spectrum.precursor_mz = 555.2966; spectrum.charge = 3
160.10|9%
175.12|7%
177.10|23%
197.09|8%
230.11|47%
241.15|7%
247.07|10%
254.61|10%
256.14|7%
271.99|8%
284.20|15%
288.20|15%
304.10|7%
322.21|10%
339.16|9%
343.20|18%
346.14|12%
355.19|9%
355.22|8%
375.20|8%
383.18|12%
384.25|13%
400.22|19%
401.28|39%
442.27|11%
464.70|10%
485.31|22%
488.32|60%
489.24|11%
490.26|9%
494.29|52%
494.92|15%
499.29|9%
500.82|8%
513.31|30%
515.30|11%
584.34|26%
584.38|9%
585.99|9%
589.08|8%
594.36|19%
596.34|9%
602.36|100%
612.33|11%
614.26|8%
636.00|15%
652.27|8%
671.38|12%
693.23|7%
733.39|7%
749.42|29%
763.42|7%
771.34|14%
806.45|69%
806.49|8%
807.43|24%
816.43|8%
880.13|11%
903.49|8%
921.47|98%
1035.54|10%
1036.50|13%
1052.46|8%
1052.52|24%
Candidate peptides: {"TQLGLVMDGFNSLLR": "99%"}
Modified residues: none
Formula: C73H122N20O22S
Mass error: -5.0 ppm
Cleavages seen: 13 of 14
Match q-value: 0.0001
Protein: Phosphatidylinositol-3-phosphatase SAC1 (Sacm1l, Q9ES21)
Observed mass: 1662.868 Da
Order not shown by the fragments: T1-Q2
Fragment matches: 602.36 is y_5, 921.47 is y_8, 806.45 is y_7, 488.32 is y_4, 230.11 is b_2, 401.28 is y_3, 513.31 is b_5, 749.42 is y_6, 584.34 is y_5-H2O, 1052.52 is y_9, 485.31 is a_5, 400.22 is b_4, 594.36 is b_6-H2O, 343.20 is b_3, 288.20 is y_2, 346.14 is internal-VMD, 175.12 is y_1, 304.10 is internal-MDG

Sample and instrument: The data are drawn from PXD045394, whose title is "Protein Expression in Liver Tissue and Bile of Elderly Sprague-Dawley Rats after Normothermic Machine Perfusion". Species: Rattus norvegicus. The sample: strain: Sprague-Dawley; material: liver tissue. Digest: trypsin. Analysis was carried out on impact II.